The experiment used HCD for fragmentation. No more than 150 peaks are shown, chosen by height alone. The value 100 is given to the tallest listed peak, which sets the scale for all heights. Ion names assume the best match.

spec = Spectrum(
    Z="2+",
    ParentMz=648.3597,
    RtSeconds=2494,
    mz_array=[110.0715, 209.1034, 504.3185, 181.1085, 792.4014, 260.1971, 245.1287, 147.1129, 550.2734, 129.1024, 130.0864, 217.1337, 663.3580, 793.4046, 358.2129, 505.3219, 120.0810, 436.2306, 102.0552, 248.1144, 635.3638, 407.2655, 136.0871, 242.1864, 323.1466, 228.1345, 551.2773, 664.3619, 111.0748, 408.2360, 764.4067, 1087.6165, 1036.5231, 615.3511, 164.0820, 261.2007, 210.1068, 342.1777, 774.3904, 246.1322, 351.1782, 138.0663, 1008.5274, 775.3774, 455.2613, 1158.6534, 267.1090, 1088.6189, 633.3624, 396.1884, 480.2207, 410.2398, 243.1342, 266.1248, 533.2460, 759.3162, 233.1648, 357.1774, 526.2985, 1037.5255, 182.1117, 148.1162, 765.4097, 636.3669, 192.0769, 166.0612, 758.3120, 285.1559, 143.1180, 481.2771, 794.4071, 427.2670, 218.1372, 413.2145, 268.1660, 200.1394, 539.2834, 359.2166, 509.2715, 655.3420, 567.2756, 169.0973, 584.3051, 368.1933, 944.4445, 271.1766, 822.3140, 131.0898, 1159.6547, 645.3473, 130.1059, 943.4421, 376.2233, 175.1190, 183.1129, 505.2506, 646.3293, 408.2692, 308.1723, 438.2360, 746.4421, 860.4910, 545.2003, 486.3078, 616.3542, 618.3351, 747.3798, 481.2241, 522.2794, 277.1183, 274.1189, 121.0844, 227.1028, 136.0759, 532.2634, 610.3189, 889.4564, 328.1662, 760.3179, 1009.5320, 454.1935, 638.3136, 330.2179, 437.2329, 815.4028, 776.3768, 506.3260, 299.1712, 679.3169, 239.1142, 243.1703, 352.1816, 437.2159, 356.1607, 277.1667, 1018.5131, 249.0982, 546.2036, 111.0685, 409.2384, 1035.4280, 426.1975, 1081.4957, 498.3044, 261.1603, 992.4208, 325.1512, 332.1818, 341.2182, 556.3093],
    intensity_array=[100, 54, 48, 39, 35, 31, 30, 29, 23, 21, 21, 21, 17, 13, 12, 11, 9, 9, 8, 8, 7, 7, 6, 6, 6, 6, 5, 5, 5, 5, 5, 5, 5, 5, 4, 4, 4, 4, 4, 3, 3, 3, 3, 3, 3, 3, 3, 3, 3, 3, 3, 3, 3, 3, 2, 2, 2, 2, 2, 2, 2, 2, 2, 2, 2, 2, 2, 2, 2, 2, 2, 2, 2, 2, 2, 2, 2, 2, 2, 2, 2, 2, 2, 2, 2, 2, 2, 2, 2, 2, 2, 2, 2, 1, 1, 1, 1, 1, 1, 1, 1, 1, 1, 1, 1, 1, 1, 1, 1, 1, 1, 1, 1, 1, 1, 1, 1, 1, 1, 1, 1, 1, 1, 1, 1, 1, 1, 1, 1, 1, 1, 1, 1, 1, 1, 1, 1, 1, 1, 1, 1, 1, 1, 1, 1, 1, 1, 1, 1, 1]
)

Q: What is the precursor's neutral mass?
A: The expression (m/z − 1.00728) × 2 evaluates to 1294.705 Da.

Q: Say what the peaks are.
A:
- 102.0552: Imm-E
- 110.0715: Imm-H
- 111.0748: Imm-H M+1
- 120.0810: Imm-F
- 121.0844: Imm-F M+1
- 129.1024: y1-H2O
- 130.0864: y1-NH3
- 130.1059: y1-H2O M+1
- 131.0898: y1-NH3 M+1
- 147.1129: y1
- 148.1162: y1 M+1
- 181.1085: a2
- 182.1117: a2 M+1
- 200.1394: int LN-CO
- 209.1034: b2
- 210.1068: b2 M+1
- 217.1337: int PF-CO
- 218.1372: int PF-CO M+1
- 227.1028: int EP
- 228.1345: int LN
- 233.1648: int FL-CO
- 242.1864: y2-H2O
- 243.1342: int LE
- 243.1703: y2-NH3
- 245.1287: int PF
- 246.1322: int PF M+1
- 248.1144: b3-H2O
- 260.1971: y2
- 261.1603: int FL
- 261.2007: y2 M+1
- 266.1248: b3
- 285.1559: int GLN
- 299.1712: int AGGL
- 323.1466: b4
- 332.1818: b7++
- 341.2182: int LNL
- 342.1777: int GGLN
- 357.1774: int NLE
- 358.2129: int PFL
- 359.2166: int PFL M+1
- 407.2655: y3
- 408.2360: a5
- 408.2692: y3 M+1
- 409.2384: a5 M+1
- 436.2306: b5
- 437.2329: b5 M+1
- 486.3078: y4-H2O
- 504.3185: y4
- 505.3219: y4 M+1
- 506.3260: y4 M+2
- 522.2794: a6
- 532.2634: b6-H2O
- 533.2460: b6-NH3
- 550.2734: b6
- 551.2773: b6 M+1
- 615.3511: y5-H2O
- 616.3542: y5-H2O M+1
- 633.3624: y5
- 635.3638: a7
- 636.3669: a7 M+1
- 645.3473: b7-H2O
- 646.3293: b7-NH3
- 663.3580: b7
- 664.3619: b7 M+1
- 746.4421: y6
- 764.4067: a8
- 765.4097: a8 M+1
- 774.3904: b8-H2O
- 775.3774: b8-NH3
- 776.3768: b8-NH3 M+1
- 792.4014: b8
- 793.4046: b8 M+1
- 794.4071: b8 M+2
- 860.4910: y7
- 889.4564: b9
- 1008.5274: a10
- 1009.5320: a10 M+1
- 1018.5131: b10-H2O
- 1036.5231: b10
- 1037.5255: b10 M+1
- 1087.6165: y10
- 1088.6189: y10 M+1
- 1158.6534: y11
- 1159.6547: y11 M+1

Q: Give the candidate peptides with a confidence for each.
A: HAGGLNLEPFLK
Confidence: high